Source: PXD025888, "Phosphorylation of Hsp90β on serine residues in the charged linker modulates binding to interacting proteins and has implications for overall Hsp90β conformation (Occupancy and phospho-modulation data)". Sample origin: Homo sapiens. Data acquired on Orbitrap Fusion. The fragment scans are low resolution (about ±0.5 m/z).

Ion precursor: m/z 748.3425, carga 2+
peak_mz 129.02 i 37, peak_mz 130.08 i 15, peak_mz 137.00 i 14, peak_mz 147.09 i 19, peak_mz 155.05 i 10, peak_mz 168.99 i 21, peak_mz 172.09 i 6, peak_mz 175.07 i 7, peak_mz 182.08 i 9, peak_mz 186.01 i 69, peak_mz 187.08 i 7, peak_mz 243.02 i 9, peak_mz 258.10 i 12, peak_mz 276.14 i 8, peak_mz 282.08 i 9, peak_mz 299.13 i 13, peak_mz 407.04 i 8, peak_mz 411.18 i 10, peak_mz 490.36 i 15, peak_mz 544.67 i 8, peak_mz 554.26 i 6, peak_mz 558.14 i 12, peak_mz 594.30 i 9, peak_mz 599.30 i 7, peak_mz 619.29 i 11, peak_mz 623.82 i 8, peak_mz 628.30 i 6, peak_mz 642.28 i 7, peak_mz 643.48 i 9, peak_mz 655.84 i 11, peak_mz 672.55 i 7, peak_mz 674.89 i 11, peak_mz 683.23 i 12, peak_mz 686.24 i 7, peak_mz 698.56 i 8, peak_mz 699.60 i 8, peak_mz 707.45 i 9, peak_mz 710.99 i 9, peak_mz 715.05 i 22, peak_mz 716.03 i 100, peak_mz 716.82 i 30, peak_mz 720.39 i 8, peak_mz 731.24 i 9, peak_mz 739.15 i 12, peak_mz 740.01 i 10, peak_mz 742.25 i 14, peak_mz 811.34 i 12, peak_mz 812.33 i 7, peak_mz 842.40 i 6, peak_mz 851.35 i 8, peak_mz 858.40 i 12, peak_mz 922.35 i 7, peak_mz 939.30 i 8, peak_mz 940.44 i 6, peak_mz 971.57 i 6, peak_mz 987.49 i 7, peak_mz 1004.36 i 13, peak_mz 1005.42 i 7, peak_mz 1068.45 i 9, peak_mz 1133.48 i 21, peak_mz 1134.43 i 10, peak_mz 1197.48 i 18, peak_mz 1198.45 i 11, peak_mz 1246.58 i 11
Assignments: y1 = 147.09, y2 = 276.14, y4 = 554.26, y5 = 683.23, y6 = 811.34, y7 = 939.30, y8 = 1068.45, y9 = 1197.48, y9++ = 599.30, y10++ = 655.84, b2 = 186.01, b3 = 299.13, y1-H2O = 129.02, y2-H2O = 258.10, y7-NH3 = 922.35, b2-NH3 = 168.99, b3-NH3 = 282.08, b4-NH3 = 411.18, precursor-H2O++ = 739.15, y6 isotope = 812.33, y9 isotope = 1198.45
Match: GQIEEQKEM[Oxidation]MEK [0.85]; alternatively GQIEEQKEMM[Oxidation]EK [0.15]
The doubt is over which residue is modified.
Mods: oxidation on M9 | Molecular formula: C60H102N16O24S2 | Matched intensity: 37% | Backbone bonds with an ion: 9 of 11 | Protein match: Pre-mRNA-processing factor 6 (PRPF6, O94906) | Protein positions: 716-727 | Organism: Homo sapiens | Measured neutral mass: 1494.670 Da